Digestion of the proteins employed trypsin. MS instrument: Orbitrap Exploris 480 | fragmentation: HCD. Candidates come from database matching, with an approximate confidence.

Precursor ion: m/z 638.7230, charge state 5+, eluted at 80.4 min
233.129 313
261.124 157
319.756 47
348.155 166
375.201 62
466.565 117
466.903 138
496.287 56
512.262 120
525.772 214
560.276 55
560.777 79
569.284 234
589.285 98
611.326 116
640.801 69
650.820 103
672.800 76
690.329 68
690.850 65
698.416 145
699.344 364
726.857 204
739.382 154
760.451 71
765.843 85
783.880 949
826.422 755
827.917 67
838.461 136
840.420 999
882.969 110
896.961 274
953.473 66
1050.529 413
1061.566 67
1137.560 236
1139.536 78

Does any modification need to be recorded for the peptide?
None to report.

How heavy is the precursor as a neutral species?
The neutral mass is 3188.579 Da, from (m/z − 1.00728) × 5.

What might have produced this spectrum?
RPEIPTEQSREENLIPYSPDVQVHAER
Confidence: 99%

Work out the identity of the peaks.
- internal PY-CO, 233.129
- internal PY, 261.124
- internal PYS, 348.155
- y3, 375.201
- y12^3+, 466.565
- y12^3+ 13C, 466.903
- b4, 496.287
- y4, 512.262
- y9^2+, 525.772
- y10-H2O^2+, 560.276
- y10-NH3^2+, 560.777
- y10^2+, 569.284
- y5, 611.326
- y11^2+, 650.820
- y12-H2O^2+, 690.329
- y12^2+, 699.344
- b12^2+, 726.857
- y6, 739.382
- b13^2+, 783.880
- y7, 838.461
- b14^2+, 840.420
- b15^2+, 896.961
- y8, 953.473
- y9, 1050.529
- y10, 1137.560

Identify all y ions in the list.
y3, y4, y5, y6, y7, y8, y9, y10, y11 and y12.

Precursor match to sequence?
The calculated value is m/z 638.7243, and the resulting error is -2.0 ppm.

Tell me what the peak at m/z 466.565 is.
That's y12^3+ at m/z 466.565, in other words the last 12 residues (PYSPDVQVHAER), charge 3+.

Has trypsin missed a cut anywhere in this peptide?
1 found, after R10.